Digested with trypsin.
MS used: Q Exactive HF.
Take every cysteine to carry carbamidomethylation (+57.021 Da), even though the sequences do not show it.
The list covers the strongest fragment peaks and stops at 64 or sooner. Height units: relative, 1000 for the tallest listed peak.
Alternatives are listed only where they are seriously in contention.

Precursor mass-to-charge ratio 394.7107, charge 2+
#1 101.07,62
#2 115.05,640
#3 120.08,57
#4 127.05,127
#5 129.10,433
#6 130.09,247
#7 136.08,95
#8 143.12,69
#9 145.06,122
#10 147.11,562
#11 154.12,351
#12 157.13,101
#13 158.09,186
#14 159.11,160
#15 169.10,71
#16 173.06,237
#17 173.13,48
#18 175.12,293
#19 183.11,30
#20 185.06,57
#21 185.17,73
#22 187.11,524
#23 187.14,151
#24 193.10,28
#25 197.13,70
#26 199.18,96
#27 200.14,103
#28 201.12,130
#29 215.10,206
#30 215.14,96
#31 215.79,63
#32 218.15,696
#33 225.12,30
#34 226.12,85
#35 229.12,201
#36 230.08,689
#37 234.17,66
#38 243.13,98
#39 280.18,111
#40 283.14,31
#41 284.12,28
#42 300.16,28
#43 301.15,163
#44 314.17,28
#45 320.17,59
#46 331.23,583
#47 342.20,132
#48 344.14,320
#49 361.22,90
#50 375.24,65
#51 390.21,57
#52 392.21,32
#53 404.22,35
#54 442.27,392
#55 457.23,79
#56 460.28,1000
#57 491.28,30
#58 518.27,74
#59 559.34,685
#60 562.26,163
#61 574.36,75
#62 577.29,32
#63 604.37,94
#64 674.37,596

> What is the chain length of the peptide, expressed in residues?
8 residues.

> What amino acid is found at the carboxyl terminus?
K, that is, lysine.

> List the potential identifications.
GGN(deam)VELAK
Probability correct: 0.99
Close rivals: none close

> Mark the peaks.
147.11 -> y1, 218.15 -> y2, 331.23 -> y3, 460.28 -> y4, 559.34 -> y5, 280.18 -> y5^2+, 674.37 -> y6, 115.05 -> b2, 230.08 -> b3, 129.10 -> y1-18, 130.09 -> y1-17, 200.14 -> y2-18, 201.12 -> y2-17, 442.27 -> y4-18, 145.06 -> internal-GN(deam)-28, 173.06 -> internal-GN(deam), 187.11 -> internal-N(deam)V-28, 215.10 -> internal-N(deam)V, 215.14 -> internal-EL-28, 225.12 -> internal-EL-18, 229.12 -> internal-VE, 243.13 -> internal-EL, 314.17 -> internal-ELA, 342.20 -> internal-VEL, 344.14 -> internal-N(deam)VE, 457.23 -> internal-N(deam)VEL

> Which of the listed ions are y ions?
y1, y2, y3, y4, y5 and y6.

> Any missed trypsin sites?
Zero missed sites.

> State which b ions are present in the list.
b2 and b3.

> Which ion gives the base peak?
Identity of m/z 460.28: y4 - the last 4 residues (ELAK), charge 1+.